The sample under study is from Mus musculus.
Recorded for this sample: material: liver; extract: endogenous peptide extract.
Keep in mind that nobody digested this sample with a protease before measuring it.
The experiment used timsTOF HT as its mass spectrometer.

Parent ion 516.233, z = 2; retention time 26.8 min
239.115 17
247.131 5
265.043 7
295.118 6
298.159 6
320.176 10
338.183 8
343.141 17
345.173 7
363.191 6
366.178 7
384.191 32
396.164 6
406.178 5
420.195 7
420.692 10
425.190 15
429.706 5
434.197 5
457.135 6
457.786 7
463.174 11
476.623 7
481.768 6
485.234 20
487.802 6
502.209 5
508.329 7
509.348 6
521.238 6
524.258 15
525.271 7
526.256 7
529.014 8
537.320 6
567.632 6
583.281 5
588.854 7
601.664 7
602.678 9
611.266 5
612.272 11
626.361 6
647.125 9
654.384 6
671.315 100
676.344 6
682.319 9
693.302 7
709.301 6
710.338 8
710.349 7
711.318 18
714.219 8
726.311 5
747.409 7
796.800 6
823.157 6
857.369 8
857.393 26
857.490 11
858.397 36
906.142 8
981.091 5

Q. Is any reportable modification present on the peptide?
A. No, nothing to report.

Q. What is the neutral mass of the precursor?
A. Result 1030.451 Da; calc: (m/z − 1.00728) × 2.

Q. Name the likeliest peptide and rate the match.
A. SSWWTHVE
Confidence: secure, 99%

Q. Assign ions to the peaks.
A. {"y5": 671.32, "y3": 384.19, "y6": 857.39, "y4": 485.23, "b3-H2O": 343.14, "internal WTHV": 524.26, "internal THV": 338.18, "y3-H2O": 366.18, "y6-H2O²⁺": 420.20, "y2": 247.13}

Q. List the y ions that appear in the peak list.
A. y2, y3, y4, y5 and y6.

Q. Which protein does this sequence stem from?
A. Aspartate aminotransferase, mitochondrial (Got2, P05202), residues 30 to 37.

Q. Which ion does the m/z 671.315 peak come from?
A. m/z 671.315: y5, the last 5 residues (WTHVE), charge 1+.